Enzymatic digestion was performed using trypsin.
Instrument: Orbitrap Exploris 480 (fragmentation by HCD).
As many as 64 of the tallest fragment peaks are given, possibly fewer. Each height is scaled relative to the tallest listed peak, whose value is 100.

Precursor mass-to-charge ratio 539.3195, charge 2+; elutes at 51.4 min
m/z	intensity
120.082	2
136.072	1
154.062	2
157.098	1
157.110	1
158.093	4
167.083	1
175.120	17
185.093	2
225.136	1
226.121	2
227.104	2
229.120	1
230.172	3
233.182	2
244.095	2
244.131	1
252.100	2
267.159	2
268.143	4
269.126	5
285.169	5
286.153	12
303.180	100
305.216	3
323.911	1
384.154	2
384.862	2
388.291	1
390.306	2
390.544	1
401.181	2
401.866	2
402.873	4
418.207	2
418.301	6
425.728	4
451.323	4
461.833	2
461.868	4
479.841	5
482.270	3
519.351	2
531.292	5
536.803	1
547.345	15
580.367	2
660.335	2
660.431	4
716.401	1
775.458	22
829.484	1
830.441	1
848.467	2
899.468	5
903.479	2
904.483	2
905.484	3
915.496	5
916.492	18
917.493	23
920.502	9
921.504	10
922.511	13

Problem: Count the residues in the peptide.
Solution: It contains 7 residues.

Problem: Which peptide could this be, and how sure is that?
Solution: [TMTpro]-LELDAGR, very strong, 98%

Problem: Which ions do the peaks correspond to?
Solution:
157.110,y1-H2O
158.093,y1-NH3
175.120,y1
229.120,internal LD
244.095,internal DAG
285.169,y3-H2O
286.153,y3-NH3
303.180,y3
305.216,cleaved tag
390.306,a1
401.181,y4-NH3
418.207,y4
418.301,b1
519.351,a2
531.292,y5
547.345,b2
660.335,y6
660.431,b3
775.458,b4